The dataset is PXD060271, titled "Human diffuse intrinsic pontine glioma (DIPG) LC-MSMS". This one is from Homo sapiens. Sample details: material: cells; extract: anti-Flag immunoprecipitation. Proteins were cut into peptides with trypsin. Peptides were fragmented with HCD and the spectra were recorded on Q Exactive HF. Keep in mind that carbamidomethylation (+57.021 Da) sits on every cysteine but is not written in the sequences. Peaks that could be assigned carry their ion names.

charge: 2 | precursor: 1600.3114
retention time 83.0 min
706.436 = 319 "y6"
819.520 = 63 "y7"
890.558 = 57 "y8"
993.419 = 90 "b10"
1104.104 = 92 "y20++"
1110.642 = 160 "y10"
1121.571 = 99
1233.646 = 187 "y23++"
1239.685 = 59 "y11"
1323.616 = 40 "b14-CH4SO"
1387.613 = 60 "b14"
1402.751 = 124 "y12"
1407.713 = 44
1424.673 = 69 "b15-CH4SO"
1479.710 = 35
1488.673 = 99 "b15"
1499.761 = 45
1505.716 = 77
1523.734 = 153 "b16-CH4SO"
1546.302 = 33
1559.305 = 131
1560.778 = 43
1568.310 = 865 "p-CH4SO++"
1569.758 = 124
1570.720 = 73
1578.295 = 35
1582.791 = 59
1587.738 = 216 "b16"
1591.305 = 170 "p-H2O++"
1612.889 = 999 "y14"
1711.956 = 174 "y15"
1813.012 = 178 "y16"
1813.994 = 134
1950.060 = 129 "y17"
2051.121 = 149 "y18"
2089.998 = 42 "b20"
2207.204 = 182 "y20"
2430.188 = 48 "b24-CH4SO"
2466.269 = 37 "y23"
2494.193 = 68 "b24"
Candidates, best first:
  TTGIVM[Oxidation]DSGDGVTHTVPIYEGYALPHAILR (prob. 0.90)
Intensity explained: 84%; Bonds covered: 13 of 29; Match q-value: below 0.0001; Neutral mass: 3198.608 Da; Order taken from the database: T1-D7, S8-D10, G11-V12, P17-I18, G21-Y22, P25-R30